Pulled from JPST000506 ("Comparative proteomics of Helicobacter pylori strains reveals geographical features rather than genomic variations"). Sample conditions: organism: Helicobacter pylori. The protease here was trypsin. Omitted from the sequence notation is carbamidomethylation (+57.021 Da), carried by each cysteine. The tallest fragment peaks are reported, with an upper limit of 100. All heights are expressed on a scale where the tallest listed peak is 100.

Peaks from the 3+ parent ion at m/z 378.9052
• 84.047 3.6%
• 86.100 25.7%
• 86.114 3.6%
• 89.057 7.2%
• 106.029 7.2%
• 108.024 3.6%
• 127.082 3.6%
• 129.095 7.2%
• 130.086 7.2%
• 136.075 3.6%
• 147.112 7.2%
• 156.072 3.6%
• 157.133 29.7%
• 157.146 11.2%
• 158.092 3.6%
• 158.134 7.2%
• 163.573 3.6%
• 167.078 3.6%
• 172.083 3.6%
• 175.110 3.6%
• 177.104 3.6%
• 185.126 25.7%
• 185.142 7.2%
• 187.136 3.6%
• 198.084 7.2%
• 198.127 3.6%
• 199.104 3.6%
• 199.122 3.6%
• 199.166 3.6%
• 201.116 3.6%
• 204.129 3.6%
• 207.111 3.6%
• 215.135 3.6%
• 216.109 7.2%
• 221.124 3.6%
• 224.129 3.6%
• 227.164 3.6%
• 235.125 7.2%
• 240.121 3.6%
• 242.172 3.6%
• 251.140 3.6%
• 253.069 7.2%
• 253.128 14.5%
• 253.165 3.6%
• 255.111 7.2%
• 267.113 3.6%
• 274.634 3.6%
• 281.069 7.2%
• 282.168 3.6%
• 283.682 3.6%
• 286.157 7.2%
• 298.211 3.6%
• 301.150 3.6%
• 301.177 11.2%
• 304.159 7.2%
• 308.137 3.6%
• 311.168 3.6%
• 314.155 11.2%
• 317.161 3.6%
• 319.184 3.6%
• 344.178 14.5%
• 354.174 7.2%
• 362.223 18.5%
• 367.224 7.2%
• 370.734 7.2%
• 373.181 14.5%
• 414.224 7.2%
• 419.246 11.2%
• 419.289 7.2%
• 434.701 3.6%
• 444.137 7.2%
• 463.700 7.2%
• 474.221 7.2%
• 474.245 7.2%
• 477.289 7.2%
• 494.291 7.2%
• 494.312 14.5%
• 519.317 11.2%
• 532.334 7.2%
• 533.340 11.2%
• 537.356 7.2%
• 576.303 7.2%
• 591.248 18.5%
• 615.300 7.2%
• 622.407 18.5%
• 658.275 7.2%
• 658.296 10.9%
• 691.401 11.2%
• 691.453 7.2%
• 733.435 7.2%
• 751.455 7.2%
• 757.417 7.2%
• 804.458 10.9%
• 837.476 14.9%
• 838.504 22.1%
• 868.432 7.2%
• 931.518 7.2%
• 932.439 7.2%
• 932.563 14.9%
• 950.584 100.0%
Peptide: ALLSQKPHLK (prob. 0.50); else AILSQKPHLK (prob. 0.50)
Interpreted peaks (best match):
mz,ion
147.112,y1+
494.312,y4+
622.407,y5+
837.476,y7+
419.246,y7++
950.584,y8+
532.334,y9++
185.126,b2+
298.211,b3+
130.086,y1-NH3+
477.289,y4-NH3+
733.435,y6-NH3+
932.563,y8-H2O+
367.224,b4-H2O+
157.133,a2+
158.134,a2+ iso1